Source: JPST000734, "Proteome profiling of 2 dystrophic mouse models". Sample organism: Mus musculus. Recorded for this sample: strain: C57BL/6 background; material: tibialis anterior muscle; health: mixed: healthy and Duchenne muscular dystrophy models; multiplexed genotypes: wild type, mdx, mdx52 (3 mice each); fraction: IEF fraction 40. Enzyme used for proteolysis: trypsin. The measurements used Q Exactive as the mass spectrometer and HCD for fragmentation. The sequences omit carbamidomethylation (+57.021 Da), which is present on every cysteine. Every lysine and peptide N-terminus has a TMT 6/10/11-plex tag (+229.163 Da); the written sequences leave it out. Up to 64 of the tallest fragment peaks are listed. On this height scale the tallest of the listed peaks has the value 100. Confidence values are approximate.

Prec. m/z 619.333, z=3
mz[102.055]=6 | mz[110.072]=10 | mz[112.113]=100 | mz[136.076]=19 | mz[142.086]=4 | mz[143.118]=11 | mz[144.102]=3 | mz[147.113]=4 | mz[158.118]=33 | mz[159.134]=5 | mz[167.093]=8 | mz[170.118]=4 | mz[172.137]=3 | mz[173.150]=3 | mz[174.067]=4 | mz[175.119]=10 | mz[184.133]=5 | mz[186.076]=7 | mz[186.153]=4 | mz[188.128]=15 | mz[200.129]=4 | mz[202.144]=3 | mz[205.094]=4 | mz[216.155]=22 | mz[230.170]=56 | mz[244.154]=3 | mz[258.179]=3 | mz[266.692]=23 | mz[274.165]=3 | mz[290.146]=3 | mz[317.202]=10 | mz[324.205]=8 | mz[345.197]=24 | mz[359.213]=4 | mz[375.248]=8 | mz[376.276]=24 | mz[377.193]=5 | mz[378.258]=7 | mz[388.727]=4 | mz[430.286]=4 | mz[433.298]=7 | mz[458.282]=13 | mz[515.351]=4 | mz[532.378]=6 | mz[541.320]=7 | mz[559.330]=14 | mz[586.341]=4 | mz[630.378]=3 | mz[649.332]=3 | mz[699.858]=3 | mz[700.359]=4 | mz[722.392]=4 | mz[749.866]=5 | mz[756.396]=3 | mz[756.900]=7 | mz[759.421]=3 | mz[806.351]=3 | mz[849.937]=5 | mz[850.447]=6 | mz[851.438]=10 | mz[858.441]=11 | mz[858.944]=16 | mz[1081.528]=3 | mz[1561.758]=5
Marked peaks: 376.276 y1, 532.378 y2, 266.692 y2 2+, 324.205 y3 2+, 388.727 y4 2+, 649.332 y8 2+, 359.213 b1, 559.330 b3, 722.392 b4, 850.447 b5, 515.351 y2-NH3, 258.179 y2-NH3 2+, 630.378 y3-NH3, 759.421 y4-NH3, 541.320 b3-H2O, 102.055 imm. E, 136.076 imm. Y, 230.170 intact tag
Interpretation: ELSYQTEEDRK
Assignment confidence: medium
Also possible: -